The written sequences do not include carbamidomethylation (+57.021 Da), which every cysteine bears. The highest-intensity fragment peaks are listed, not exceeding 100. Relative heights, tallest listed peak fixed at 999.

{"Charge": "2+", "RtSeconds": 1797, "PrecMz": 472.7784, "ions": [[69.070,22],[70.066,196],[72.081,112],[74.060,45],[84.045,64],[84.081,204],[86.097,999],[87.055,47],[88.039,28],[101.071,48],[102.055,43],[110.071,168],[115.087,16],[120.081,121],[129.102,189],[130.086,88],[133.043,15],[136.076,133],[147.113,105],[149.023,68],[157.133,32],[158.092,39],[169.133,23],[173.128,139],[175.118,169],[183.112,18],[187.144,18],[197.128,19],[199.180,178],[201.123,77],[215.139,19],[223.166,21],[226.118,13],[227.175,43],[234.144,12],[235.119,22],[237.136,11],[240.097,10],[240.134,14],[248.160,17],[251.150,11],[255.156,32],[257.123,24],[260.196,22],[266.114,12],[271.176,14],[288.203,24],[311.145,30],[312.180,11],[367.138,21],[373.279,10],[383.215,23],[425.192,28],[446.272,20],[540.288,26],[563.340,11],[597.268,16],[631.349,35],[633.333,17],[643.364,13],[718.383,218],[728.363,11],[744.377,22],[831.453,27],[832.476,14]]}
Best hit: ILSGQSAIR
Conf.: 99%
Modifications: none; Elemental formula: C40H73N13O13; Calculated mass: 943.5451 Da; Explained intensity: 49%; Backbone bonds with an ion: 5 of 8; Protein match: Kinesin heavy chain (A0A3Q0KBF8); Protein positions: 719-727; Species: Schistosoma mansoni; Measured neutral mass: 943.542 Da; Order not fixed by the main ion series: G4-Q5, S6-A7
Labelled peaks: 84.05 [immonium Q-NH3]; 86.10 [immonium L/I]; 101.07 [immonium Q]; 158.09 [y1-NH3]; 173.13 [internal LS-CO]; 175.12 [y1]; 183.11 [internal LS-H2O]; 199.18 [a2]; 201.12 [internal LS]; 227.18 [b2]; 271.18 [y2-NH3]; 288.20 [y2]; 446.27 [y4]; 631.35 [y6]; 718.38 [y7]

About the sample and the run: The sample was taken from Schistosoma mansoni. Conditions of this sample: material: male head; time: adult, 45 days after mouse infection; sex: male. The peptides come from proteins digested with trypsin.